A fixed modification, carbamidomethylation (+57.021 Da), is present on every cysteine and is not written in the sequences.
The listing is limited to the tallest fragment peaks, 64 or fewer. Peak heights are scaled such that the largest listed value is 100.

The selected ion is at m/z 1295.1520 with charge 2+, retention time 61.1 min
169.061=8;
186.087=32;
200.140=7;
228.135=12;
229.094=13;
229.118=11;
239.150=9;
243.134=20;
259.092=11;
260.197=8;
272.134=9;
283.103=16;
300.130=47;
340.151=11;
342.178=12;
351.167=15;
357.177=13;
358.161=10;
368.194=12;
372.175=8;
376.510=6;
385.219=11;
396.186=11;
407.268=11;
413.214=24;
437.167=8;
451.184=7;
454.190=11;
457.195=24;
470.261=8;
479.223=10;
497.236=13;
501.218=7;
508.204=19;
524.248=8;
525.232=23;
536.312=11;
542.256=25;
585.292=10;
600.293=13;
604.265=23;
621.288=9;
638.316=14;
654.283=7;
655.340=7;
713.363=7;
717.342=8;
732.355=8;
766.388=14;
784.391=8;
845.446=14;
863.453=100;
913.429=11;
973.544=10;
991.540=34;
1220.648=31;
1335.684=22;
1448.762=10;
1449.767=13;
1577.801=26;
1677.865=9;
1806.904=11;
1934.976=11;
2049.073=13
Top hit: ANNLELEEVEIDTQKPTEEFLK - high
Formula: C113H181N27O42
Calculated mass: 2588.2857 Da
Precursor mass error: +1.4 ppm
Taxon: Madurella mycetomatis
Fragment annotation: 863.453 [y7], 300.130 [b3], 991.540 [y8], 186.087 [b2], 1220.648 [y10], 1577.801 [y13], 542.256 [b5], 413.214 [b4], 457.195 [int(PTEE)], 604.265 [int(PTEEF)], 525.232 [b5-17], 1335.684 [y11], 243.134 [int(LE)], 283.103 [b3-17], 766.388 [y6], 845.446 [y7-18], 638.316 [b6-17], 1449.767 [y12 isotope], 357.177 [int(NLE)], 229.094 [int(NN)], 342.178 [int(NNL)], 228.135 [int(NL)], 340.151 [int(EEV-18)], 536.312 [y4], 1806.904 [b16-17], 229.118 [int(EV)], 396.186 [b4-17], 1934.976 [y16], 407.268 [y3], 913.429 [b8], 385.219 [a4], 259.092 [int(EE)], 973.544 [y8-18], 358.161 [int(EEV)], 1448.762 [y12], 272.134 [a3], 372.175 [int(ELE)], 470.261 [int(NLEL)], 717.342 [int(PTEEFL)], 524.248 [b5-18], 784.391 [b7], 260.197 [y2], 169.061 [b2-17], 655.340 [b6], 200.140 [int(NL-28)], 501.218 [int(ELEE)]

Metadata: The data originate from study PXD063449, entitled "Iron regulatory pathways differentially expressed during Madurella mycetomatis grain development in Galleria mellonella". Sampled organism(s): Madurella mycetomatis. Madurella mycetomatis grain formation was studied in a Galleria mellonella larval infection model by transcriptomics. The sample: strain: MM55; material: mycelia; treatment: iron limitation; time: 7 days; medium: iron-deplete yeast nitrogen base with glucose and glutamine, pH 6.5; extract: SDS lysate, FASP tryptic digest. Digest: trypsin. Instrument and fragmentation method: Q Exactive, HCD.